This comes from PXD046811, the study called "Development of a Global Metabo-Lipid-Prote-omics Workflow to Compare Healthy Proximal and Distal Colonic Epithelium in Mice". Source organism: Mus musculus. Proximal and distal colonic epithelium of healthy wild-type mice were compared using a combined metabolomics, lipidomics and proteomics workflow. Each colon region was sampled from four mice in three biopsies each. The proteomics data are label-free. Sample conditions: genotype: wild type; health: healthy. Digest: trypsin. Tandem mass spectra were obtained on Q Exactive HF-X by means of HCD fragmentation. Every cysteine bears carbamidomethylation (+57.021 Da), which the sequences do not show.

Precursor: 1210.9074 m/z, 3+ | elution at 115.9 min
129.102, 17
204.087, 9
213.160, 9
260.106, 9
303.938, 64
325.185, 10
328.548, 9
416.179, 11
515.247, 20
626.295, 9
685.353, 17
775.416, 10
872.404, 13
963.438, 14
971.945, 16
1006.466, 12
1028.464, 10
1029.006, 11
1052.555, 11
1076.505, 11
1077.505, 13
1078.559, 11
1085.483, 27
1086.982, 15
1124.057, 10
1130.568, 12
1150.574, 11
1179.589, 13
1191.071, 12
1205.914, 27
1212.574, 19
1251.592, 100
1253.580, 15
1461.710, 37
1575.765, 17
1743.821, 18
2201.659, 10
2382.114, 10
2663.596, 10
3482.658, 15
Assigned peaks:
mz,ion
129.102,y1-H2O
325.185,internal-INP
416.179,b4
515.247,b5
626.295,y10²⁺
685.353,b7
963.438,b17-NH3²⁺
971.945,b17²⁺
1028.464,b18²⁺
1076.505,b19-H2O²⁺
1085.483,b19²⁺
1251.592,y10
1461.710,y12
1575.765,y13
Proposed peptides:
#1 N(+0.98)GKDVAVSYYHFDLMNSINPLPGTWEEYLEK, 55%